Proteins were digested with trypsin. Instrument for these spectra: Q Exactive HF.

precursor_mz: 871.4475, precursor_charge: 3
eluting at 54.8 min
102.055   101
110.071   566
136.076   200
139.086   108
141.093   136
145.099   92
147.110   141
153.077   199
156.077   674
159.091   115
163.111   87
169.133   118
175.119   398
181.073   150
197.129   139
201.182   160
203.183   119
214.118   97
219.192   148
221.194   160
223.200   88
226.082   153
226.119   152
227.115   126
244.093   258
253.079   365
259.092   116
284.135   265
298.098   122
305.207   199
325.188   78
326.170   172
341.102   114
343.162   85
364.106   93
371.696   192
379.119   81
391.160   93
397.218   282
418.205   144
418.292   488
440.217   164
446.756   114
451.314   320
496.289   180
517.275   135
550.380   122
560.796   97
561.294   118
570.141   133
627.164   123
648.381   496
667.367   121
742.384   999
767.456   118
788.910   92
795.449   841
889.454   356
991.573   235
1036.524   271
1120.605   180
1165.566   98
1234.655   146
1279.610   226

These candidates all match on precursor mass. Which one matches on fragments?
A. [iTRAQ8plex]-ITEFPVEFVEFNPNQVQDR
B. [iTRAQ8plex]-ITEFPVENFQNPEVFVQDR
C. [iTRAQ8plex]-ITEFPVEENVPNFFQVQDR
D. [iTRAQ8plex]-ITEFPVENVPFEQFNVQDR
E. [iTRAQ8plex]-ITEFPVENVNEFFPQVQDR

E, which is [iTRAQ8plex]-ITEFPVENVNEFFPQVQDR.

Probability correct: 0.99
Fragment annotation: y6 at 742.384, b4 at 795.449, b3 at 648.381, b1 at 418.292, y1 at 175.119, y7 at 889.454, y8 at 1036.524, b6 at 991.573, y10 at 1279.610, y6^2+ at 371.696, b7 at 1120.605, internal-PVE at 326.170, internal-PVEN at 440.217, b8 at 1234.655, y3 at 418.205, y4 at 517.275, a4 at 767.456, imm. E at 102.055, y9 at 1165.566, internal-NEF at 391.160, internal-VEN at 343.162, internal-PQV at 325.188